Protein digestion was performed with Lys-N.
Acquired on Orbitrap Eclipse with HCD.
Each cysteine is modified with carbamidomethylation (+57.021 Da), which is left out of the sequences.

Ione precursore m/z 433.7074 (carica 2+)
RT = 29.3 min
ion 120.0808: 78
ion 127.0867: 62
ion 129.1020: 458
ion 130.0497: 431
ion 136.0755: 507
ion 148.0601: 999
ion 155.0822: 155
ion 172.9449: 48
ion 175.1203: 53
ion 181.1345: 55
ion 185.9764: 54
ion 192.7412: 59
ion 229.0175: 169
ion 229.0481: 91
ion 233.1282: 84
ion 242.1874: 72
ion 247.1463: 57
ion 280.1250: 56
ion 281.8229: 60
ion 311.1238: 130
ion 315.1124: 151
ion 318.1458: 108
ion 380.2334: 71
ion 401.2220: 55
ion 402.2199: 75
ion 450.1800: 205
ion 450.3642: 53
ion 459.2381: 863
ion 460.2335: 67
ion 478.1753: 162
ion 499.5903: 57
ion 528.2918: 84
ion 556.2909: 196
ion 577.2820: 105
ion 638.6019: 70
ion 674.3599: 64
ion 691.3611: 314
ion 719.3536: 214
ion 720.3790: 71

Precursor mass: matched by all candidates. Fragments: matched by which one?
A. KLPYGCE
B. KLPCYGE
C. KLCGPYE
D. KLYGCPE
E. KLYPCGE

C, sequence KLCGPYE.

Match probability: 99%
Labelled peaks: 148.0601 y1; 459.2381 b4; 136.0755 imm Y; 130.0497 y1-H2O; 691.3611 a6; 719.3536 b6; 556.2909 b5; 478.1753 int(CGPY); 155.0822 int(GP); 315.1124 int(CGP); 311.1238 y2; 318.1458 int(GPY); 402.2199 b3; 242.1874 b2; 127.0867 int(GP-CO)